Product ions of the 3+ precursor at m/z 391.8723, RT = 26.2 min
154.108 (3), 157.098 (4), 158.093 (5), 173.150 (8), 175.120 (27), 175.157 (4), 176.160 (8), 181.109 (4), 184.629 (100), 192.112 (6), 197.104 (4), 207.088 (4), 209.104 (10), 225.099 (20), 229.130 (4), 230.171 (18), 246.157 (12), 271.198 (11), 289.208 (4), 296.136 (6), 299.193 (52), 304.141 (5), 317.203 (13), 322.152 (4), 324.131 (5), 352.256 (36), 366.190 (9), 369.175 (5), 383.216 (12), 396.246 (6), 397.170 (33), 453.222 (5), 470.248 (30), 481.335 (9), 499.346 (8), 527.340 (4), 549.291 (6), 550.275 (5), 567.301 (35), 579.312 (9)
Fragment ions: 175.120 y1, 246.157 y2, 383.216 y3, 192.112 y3^2, 470.248 y4, 567.301 y5, 397.170 b1, 158.093 y1-NH3, 229.130 y2-NH3, 366.190 y3-NH3, 453.222 y4-NH3, 549.291 y5-H2O, 550.275 y5-NH3, 396.246 b2-H3PO4, 369.175 a1, 579.312 a3, 296.136 internal SHA, 304.141 internal PSH-H2O, 322.152 internal PSH, 230.171 cleaved tag
Possible identities:
1. (+229.16)-S(+79.97)PLPSHAR: 0.98
PTMs: a TMT 6/10/11-plex tag on the N-terminus and phosphorylation on S1
Elemental formula: C45[13C]4H82N14[15N]O16P
Monoisotopic mass: 1172.5906 Da
Bonds covered: 6 of 7
Protein match: Isoform 4 of Myelin basic protein (Mbp, P04370-4)
Position in protein: 66-73

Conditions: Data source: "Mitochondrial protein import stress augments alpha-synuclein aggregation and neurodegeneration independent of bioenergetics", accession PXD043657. organism=Mus musculus. Recorded for this sample: material: spinal cord, Triton X-100 insoluble fraction; extract: 0.5% Triton X-100 insoluble fraction. Protease used: trypsin. Acquisition instrument: Orbitrap Fusion Lumos.